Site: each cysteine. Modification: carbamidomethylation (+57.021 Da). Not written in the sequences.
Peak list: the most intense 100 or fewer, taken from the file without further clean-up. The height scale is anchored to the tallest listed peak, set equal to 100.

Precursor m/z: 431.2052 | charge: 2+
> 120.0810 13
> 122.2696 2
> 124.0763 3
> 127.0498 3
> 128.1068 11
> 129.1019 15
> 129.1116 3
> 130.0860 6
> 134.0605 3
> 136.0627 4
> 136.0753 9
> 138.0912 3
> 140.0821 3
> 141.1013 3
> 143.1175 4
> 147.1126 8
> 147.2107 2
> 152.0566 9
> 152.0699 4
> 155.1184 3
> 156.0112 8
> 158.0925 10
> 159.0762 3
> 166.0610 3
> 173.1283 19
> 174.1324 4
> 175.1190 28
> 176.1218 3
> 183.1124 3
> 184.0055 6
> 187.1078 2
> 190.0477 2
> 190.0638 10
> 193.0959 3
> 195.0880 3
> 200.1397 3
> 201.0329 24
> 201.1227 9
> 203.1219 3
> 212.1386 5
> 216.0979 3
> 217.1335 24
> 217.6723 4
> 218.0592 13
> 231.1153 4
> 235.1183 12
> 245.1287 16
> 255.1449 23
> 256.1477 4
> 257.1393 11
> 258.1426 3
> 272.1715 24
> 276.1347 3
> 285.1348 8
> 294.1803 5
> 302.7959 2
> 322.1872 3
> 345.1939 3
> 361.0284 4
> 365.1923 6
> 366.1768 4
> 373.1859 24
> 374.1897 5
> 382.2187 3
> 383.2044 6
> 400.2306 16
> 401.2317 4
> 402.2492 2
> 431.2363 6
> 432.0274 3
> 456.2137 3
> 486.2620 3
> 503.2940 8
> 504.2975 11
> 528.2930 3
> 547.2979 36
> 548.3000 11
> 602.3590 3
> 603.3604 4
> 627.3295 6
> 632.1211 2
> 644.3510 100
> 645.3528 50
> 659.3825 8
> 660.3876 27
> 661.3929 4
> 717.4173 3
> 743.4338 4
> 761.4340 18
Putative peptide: GCPFQPR
Chance of being right: 0.99
Modifications: only the fixed ones
Formula: C37H56N12O10S
Calculated monoisotopic mass: 860.3963 Da
Error: -0.5 ppm
Bonds covered: 5 of 6
Protein match: Oligopeptide ABC transporter, ATP-binding protein (oppD, B4EXA7)
Protein positions: 289-295
Residues the ladder does not order: G1-C2
Interpreted peaks:
- imm. F, 120.0810
- y1-NH3, 158.0925
- y1, 175.1190
- y1 isotope, 176.1218
- a2, 190.0638
- int. PF-CO, 217.1335
- b2, 218.0592
- int. PF, 245.1287
- y2-NH3, 255.1449
- y2-NH3 isotope, 256.1477
- y2, 272.1715
- int. FQ, 276.1347
- int. PFQ, 373.1859
- int. PFQ isotope, 374.1897
- y3-H2O, 382.2187
- y3-NH3, 383.2044
- y3, 400.2306
- y3 isotope, 401.2317
- y4, 547.2979
- y4 isotope, 548.3000
- y5-NH3, 627.3295
- y5, 644.3510
- y5 isotope, 645.3528

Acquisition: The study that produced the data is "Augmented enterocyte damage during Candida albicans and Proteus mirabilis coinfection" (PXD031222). Organisms in this study: Candida albicans and Proteus mirabilis HI4320. Sample details: strain: HI4320; medium: KBM cell culture medium; treatment: none (unconditioned medium); time: 5 h. Digested with trypsin. Measurements were performed with Q Exactive HF as the instrument.